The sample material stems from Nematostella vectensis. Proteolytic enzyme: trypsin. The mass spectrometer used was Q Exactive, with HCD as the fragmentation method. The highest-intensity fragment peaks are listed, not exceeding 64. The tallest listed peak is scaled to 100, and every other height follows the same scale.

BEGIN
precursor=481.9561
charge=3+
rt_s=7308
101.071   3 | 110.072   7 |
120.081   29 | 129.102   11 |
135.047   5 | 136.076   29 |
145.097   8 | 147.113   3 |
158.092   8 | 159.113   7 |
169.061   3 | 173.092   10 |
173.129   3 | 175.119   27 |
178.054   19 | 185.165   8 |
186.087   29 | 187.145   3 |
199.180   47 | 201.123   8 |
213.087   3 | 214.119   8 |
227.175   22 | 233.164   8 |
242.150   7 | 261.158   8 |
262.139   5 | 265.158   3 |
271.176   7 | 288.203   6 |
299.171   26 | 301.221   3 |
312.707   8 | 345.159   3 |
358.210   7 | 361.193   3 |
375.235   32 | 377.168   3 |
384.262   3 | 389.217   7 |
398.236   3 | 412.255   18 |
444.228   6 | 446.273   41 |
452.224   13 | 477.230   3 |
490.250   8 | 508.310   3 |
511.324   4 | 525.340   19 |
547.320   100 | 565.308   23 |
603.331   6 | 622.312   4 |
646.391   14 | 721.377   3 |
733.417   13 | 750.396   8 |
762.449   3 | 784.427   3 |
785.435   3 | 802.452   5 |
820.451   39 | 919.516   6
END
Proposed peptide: LIGQIVSSVTASLR [99%]
Molecular formula: C63H114N18O20
Precursor mass error: +0.5 ppm
Intensity explained: 65%
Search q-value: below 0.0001
Peak identities:
101.07 imm. Q
145.10 internal TA-CO
158.09 y1-NH3
173.09 internal TA
173.13 internal VT-CO
175.12 y1
186.09 internal GQ
199.18 a2
201.12 internal VT
227.18 b2
242.15 internal QI
265.16 y5-H2O 2+
271.18 y2-NH3
288.20 y2
299.17 internal IGQ
358.21 y3-NH3
375.24 y3
384.26 a4
398.24 internal GQIV
412.26 b4
446.27 y4
508.31 b5-NH3
525.34 b5
547.32 y5
646.39 y6
733.42 y7
820.45 y8
919.52 y9